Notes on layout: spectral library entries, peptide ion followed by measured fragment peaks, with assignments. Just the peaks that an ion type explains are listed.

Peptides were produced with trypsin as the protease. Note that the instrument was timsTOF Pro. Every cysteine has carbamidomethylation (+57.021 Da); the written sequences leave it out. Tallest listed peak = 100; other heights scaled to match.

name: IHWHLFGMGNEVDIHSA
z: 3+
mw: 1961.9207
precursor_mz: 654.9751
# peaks
(251.154,21) = b2
(301.114,13) = internal-GNE
(314.148,28) = y3
(427.230,17) = y4
(437.233,30) = b3
(511.748,15) = b8++
(542.258,31) = y5
(574.290,59) = b4
(641.325,42) = y6
(752.357,22) = y7-H2O
(760.334,14) = b13-NH3++
(768.857,46) = b13++
(834.444,15) = b6
(891.457,67) = b7
(923.424,13) = y9-H2O
(941.443,31) = y9
(1276.563,16) = y12
(1712.769,33) = y15
(1962.918,100) = parent
$$$$
Reliability: 99%